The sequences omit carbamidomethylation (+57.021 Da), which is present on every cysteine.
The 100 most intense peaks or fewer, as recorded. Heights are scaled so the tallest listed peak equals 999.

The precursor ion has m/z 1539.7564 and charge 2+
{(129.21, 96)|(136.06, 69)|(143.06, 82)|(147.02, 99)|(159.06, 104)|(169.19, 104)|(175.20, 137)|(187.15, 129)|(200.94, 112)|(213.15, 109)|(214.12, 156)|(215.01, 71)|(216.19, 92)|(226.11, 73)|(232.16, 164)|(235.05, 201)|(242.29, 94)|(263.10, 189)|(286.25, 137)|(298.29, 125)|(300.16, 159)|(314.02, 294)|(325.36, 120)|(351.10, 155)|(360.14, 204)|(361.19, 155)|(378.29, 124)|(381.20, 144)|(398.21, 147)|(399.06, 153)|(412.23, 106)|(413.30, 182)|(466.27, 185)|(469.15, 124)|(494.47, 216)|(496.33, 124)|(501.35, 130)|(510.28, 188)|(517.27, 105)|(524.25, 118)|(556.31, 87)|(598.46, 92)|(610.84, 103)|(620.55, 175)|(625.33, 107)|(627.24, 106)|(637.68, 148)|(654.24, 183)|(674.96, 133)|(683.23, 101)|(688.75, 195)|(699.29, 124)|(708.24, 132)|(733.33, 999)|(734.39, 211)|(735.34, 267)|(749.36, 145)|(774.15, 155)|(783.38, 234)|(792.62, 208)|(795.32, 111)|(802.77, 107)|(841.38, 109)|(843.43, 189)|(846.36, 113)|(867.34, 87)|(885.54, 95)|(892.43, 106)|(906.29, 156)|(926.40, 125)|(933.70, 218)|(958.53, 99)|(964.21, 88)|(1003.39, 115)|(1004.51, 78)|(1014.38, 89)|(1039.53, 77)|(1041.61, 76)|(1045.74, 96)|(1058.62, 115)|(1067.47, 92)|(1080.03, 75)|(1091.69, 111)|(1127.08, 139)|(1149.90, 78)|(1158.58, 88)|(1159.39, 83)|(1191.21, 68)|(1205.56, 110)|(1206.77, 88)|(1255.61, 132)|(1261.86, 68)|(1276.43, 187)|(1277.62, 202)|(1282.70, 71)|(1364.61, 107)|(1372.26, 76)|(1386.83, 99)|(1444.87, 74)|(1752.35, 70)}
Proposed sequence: VYDTPDTPTIATLVEWANSASLPQFEGR (90%)
Mass error: +0.0 ppm | Share of listed intensity explained: 25% | Bond coverage: 10 of 27 | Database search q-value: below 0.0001 | Source protein: Proline--tRNA ligase (proS, A0QVM0) | Location: 256-283 | Order not fixed by the main ion series: V1-Y2, T4-W16, S19-A20, P23-E26
Peak identities: 136.06 Y immonium, 159.06 W immonium, 175.20 y1, 214.12 y2-18, 232.16 y2, 235.05 a2, 263.10 b2, 360.14 b3-18, 378.29 b3, 733.33 y6, 734.39 y6+i, 846.36 y7, 933.70 y8, 1091.69 y10, 1205.56 y11, 1276.43 y12, 1444.87 y13-18

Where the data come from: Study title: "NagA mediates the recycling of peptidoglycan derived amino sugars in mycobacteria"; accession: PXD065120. The sample was prepared from Mycolicibacterium smegmatis. Conditions of this sample: material: whole cells; medium: Middlebrook 7H9; time: mid-exponential phase (OD600 0.8); genotype: wild type. Protein cleavage by trypsin. The data come from Orbitrap Fusion. Low-resolution MS/MS; allow 0.5 m/z on fragment masses.